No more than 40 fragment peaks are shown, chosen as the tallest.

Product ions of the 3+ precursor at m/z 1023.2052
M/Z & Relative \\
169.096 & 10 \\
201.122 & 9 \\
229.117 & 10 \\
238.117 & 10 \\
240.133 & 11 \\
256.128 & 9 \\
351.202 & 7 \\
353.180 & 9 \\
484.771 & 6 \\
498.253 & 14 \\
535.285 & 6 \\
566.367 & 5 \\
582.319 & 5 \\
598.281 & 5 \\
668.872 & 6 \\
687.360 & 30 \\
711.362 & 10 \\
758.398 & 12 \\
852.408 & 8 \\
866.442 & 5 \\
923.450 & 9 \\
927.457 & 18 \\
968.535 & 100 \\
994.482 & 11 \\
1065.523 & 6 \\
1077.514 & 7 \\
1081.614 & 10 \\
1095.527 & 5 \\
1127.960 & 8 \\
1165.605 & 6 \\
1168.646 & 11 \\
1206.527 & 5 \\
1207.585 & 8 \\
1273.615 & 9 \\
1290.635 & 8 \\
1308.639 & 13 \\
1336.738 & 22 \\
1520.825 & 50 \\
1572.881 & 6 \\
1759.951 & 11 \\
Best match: AAAPGTLEPDAAAATPAAPSPASLPLAPGC[Propionamide]ALR (confidence 35%)
Peak labels: 687.360 is y6; 758.398 is y7; 968.535 is y9; 484.771 is y9++; 1081.614 is y10; 1168.646 is y11; 1336.738 is y13; 668.872 is y13++; 1520.825 is y15; 1759.951 is y18; 582.319 is b7; 711.362 is b8; 923.450 is b10; 994.482 is b11; 1065.523 is b12; 1207.585 is b14; 1308.639 is b15; 1290.635 is b15-H2O; 169.096 is int AP; 201.122 is int SL; 238.117 is int PGT-H2O; 240.133 is int AAP; 256.128 is int PGT; 353.180 is int APSP; 498.253 is int PGTLE

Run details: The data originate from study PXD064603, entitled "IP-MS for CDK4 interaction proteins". The sample derives from Homo sapiens. Conditions of this sample: strain: HEK-293T; material: cells; genotype: Flag empty vector; treatment: anti-Flag immunoprecipitation; time: 48 h after transfection; extract: Flag M2-agarose pull-down, SDS-PAGE. The digestion used trypsin. These are HCD spectra acquired on Orbitrap Fusion Lumos.